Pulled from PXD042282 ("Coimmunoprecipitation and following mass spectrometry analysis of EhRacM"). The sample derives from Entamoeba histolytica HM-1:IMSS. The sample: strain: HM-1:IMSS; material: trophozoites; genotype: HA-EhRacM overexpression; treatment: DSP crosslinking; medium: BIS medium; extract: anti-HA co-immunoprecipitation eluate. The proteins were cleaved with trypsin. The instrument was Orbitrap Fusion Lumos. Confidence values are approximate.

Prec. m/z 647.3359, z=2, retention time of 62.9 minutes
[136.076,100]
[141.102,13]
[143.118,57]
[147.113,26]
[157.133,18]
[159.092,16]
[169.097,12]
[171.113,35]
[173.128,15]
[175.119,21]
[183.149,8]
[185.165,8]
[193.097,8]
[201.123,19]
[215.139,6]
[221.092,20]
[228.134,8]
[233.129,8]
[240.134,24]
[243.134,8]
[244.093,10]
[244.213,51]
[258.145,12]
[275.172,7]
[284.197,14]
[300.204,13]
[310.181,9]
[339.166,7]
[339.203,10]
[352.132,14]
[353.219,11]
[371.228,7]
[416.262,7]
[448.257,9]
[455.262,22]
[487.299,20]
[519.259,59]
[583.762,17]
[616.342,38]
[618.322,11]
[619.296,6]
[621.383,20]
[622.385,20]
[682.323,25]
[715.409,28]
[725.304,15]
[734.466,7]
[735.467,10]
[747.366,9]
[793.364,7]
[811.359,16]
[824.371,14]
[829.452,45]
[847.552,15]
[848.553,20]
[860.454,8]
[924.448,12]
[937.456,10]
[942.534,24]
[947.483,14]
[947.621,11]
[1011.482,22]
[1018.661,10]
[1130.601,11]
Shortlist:
1. YGMLNVEAGIAR [99%]
PTMs: none; Chemical formula: C56H92N16O17S; Precursor error: +2.0 ppm; Observed mass: 1292.657 Da; Residues the ladder does not order: G9-A11
Fragment ions:
  136.08 immonium Y
  175.12 y1+
  193.10 a2+
  221.09 b2+
  352.13 b3+
  416.26 y4+
  487.30 y5+
  616.34 y6+
  715.41 y7+
  829.45 y8+
  942.53 y9+
  1130.60 y11+
Apparently also in the isolation window: GILSLEYPM[+15.9949]QK [z=2] - y1+ 147.11, b2+ 171.11, y2+ 275.17, b3+ 284.20, b4+ 371.23, y4+ 519.26, y5+ 682.32, y7+ 924.45, y8+ 1011.48